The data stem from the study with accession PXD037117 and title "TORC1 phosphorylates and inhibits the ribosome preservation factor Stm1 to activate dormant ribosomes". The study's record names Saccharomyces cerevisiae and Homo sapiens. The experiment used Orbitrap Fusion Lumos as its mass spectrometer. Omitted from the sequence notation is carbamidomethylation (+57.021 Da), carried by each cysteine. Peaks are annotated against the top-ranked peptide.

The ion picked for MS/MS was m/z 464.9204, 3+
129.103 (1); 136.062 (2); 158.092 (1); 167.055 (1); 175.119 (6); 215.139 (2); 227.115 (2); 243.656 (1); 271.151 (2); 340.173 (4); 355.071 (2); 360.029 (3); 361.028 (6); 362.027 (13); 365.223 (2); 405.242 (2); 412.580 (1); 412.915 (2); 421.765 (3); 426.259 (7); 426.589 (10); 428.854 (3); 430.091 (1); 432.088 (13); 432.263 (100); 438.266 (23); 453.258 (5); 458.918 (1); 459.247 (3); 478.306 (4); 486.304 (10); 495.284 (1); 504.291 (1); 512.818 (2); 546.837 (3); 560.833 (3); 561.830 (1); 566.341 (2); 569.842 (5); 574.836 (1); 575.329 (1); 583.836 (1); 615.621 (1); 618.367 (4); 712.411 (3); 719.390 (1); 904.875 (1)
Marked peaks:
175.119,y1+ +R
486.304,y4+ +PTL
243.656,y4++
365.223,y6++ +SR
421.765,y7++ +L
478.306,y8++ +L
271.151,b2+ +RN
158.092,y1-NH3+
712.411,y6-NH3+
512.818,y9-H3PO4++
569.842,y10-H3PO4++
340.173,b3-H3PO4+
453.258,b4-H3PO4+
566.341,b5-H3PO4+
405.242,b7-H3PO4++
504.291,b9-H3PO4++
560.833,b10-H3PO4++
432.263,precursor-H3PO4+++
458.918,precursor-H2O+++
459.247,precursor-NH3+++
215.139,internal TL
Best candidate: RNS(ph)LLSRPTLR (confidence 99%)
Modified residues: phosphorylation on S3
Molecular formula: C55H102N21O19P
Mass error: -0.3 ppm
Share of listed intensity explained: 60%
Bonds covered: 6 of 10
Residues the ladder does not order: R1-N2, S6-R7, P8-L10